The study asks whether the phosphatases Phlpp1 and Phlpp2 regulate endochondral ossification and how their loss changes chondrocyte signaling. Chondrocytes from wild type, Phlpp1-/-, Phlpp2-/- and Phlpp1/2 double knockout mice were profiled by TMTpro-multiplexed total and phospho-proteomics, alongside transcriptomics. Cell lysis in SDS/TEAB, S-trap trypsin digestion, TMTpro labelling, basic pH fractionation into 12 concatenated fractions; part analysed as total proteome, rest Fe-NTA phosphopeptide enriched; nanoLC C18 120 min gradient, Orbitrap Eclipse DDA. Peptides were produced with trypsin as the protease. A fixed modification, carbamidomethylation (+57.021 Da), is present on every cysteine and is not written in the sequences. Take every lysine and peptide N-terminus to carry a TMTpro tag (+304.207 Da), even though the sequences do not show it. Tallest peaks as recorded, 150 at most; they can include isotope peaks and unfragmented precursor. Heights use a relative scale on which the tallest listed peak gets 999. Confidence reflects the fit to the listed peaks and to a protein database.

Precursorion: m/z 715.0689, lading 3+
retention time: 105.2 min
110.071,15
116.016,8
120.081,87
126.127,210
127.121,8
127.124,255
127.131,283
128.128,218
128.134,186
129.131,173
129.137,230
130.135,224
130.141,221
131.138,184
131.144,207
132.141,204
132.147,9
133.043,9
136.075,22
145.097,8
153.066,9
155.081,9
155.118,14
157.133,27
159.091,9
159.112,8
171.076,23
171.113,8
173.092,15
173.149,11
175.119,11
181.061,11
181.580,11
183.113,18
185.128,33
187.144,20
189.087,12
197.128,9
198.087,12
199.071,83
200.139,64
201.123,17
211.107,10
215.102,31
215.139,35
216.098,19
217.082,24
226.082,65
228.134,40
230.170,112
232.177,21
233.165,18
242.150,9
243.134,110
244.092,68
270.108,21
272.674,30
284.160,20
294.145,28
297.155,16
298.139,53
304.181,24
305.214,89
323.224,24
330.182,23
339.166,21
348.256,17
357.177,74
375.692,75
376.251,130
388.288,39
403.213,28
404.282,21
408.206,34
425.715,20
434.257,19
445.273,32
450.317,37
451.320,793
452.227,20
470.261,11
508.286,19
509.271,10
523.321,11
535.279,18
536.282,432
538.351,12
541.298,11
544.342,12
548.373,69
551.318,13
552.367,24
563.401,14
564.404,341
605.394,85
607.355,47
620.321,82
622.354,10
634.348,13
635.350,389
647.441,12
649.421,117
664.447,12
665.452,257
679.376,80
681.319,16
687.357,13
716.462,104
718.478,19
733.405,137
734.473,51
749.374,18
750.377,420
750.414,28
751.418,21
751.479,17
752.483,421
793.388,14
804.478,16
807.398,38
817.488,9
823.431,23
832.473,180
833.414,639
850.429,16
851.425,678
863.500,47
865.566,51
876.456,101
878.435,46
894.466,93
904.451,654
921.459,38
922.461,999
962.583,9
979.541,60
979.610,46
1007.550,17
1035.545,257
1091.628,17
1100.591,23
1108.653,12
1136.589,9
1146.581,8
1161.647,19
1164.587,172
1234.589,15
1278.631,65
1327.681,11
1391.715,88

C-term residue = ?
K (lysine).

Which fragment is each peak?
y_1 +K (451.320), y_2 +L (564.404), y_3 +T (665.452), y_4 +S (752.483), y_5 +L (865.566), y_6 +N (979.610), y_7 +E (1108.653), b_1 +A (376.251), b_2 +C (536.282), b_3 +V (635.350), b_4 +D (750.377), b_5 +T (851.425), b_6 +A (922.461), b_7 +L (1035.545), b_8 +E (1164.587), b_9 +N (1278.631), b_10 +L (1391.715), y_3-H2O (647.441), y_4-H2O (734.473), y_6-NH3 (962.583), y_7-NH3 (1091.628), b_5-H2O (833.414), b_6-H2O (904.451), b_8-H2O (1146.581), a_1 (348.256), a_2 (508.286), a_3 (607.355), a_5 (823.431), a_6 (894.466), a_7 (1007.550), a_8 (1136.589), int TA-CO (145.097), int TA-H2O (155.081), int AL-CO (157.133), int ST-H2O (171.076), int TA (173.092), int LS-H2O (183.113), int AL (185.128), int TL-CO (187.144), int ST (189.087), int TL-H2O (197.128), int DT-H2O (199.071), int NL-CO (200.139), int LS (201.123), int VD (215.102), int TL (215.139), int EN-CO (216.098), int DT (217.082), int EN-H2O (226.082), int NL (228.134), int LE (243.134), int EN (244.092), int LEN-H2O (339.166), int LEN (357.177), int LENL (470.261), immonium C(cam) (133.043), cleaved tag (305.214), reporter (126.127), reporter (127.121), reporter (127.124), reporter (127.131), reporter (128.128), reporter (128.134), reporter (129.131), reporter (129.137), reporter (130.135), reporter (130.141), reporter (131.138), reporter (131.144), reporter (132.141), reporter (132.147)

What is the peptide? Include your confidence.
* ACVDTALENLSTLK, probability 0.99
Apparently also in the isolation window: EADLVFISVNTPTK/3 at m/z 714.75, with y_2 (552.367), b_3 (620.321), y_3 (649.421), b_4 (733.405), b_5 (832.473), b_6 (979.541)